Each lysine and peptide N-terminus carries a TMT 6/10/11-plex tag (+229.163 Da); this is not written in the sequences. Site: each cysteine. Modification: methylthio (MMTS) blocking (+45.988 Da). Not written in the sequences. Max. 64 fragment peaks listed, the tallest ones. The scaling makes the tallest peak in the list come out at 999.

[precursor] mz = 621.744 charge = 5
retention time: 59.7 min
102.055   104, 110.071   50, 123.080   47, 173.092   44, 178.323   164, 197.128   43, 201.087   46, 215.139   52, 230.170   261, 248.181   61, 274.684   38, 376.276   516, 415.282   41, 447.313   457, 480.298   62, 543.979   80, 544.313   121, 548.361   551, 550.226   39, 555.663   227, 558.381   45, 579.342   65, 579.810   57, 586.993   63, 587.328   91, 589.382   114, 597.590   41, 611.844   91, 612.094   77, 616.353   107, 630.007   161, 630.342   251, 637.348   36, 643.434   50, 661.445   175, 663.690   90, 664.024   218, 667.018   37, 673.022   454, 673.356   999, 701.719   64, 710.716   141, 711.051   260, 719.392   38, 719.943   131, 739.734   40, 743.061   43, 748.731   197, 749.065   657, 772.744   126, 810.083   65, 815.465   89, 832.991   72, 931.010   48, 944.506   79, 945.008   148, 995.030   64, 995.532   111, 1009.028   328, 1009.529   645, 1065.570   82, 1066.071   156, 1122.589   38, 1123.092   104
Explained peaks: 102.055 [immonium E], 230.170 [tag ion], 274.684 [y3++], 376.276 [y1], 415.282 [b3++], 447.313 [y2], 543.979 [b10+++], 544.313 [b10+++ isotope], 548.361 [y3], 586.993 [b11+++], 587.328 [b11+++ isotope], 630.007 [b12+++], 630.342 [b12+++ isotope], 643.434 [y4-H2O], 661.445 [y4], 673.022 [b13+++], 673.356 [b13+++ isotope], 710.716 [b14+++], 711.051 [b14+++ isotope], 748.731 [b15+++], 815.465 [b10++], 944.506 [b12++], 945.008 [b12++ isotope], 1009.028 [b13++], 1009.529 [b13++ isotope], 1065.570 [b14++], 1066.071 [b14++ isotope], 1122.589 [b15++]
Possible identities:
- IKEVTERAEDEEEINAELTAK (almost certain, 99%)
PTMs: only the fixed ones
Calculated monoisotopic mass: 3103.6857 Da
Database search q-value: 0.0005
Measured neutral mass: 3103.684 Da
Order not shown by the fragments: I1-E3, V4-D10, A16-E17

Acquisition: The sample was sourced from Mus musculus. Conditions of this sample: strain: C57BL/6J; material: quadriceps muscle; extract: TiO2 phosphopeptide enrichment (acetyl-lysine flow-through); sex: male; mixed groups: young, aged, aged + Corylin, pooled reference. The protease used was trypsin. Data were collected on Orbitrap Fusion Lumos.